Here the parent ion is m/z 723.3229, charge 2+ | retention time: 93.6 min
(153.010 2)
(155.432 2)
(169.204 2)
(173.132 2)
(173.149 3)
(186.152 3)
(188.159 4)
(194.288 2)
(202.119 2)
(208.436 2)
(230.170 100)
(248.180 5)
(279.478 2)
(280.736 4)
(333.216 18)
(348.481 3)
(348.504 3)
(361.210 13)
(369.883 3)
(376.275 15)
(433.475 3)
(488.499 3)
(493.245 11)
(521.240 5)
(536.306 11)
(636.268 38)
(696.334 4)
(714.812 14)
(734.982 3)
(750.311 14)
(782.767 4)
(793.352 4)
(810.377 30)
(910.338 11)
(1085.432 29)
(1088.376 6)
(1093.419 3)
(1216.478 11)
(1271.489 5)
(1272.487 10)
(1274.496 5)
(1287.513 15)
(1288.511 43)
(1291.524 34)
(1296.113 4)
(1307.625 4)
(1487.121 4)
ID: [+229.1629]-MC[+57.0215]DNC[+57.0215]C[+57.0215]K[+229.1629]
Probability correct: 99%
Mods: a TMT 6/10/11-plex tag on the N-terminus, carbamidomethylation on C2, carbamidomethylation on C5, carbamidomethylation on C6 and a TMT 6/10/11-plex tag on K7
Explained intensity: 61%
Backbone bonds with an ion: 6 of 6
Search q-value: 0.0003
Protein: ATP-dependent DNA helicase Q1 (RECQL, P46063)
Species: Homo sapiens
Observed mass: 1444.631 Da
What each peak is:
* 230.170 = intact tag
* 333.216 = a1+
* 361.210 = b1+
* 376.275 = y1+
* 493.245 = a2+
* 521.240 = b2+
* 536.306 = y2+
* 636.268 = b3+
* 696.334 = y3+
* 714.812 = precursor-NH3++
* 750.311 = b4+
* 793.352 = y4-NH3+
* 810.377 = y4+
* 910.338 = b5+
* 1085.432 = y6+

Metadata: Taxonomy: Homo sapiens. Cryo-pulverized tissue lysed in 8 M urea, reduced, alkylated, LysC/trypsin digested, TMT 10-plex labelled, high-pH reversed-phase fractionated (24 fractions), nanoLC C18 50 cm, 180 min gradient, Q Exactive DDA HCD. Experimental condition: material: lung tissue; clinical group: never-smoker lung adenocarcinoma without EGFR or ALK alteration; extract: tryptic peptides, high-pH reversed-phase fraction, global proteome; fraction: 15. Peptides were produced with trypsin as the protease. Note that the data were acquired on Q Exactive with HCD fragmentation.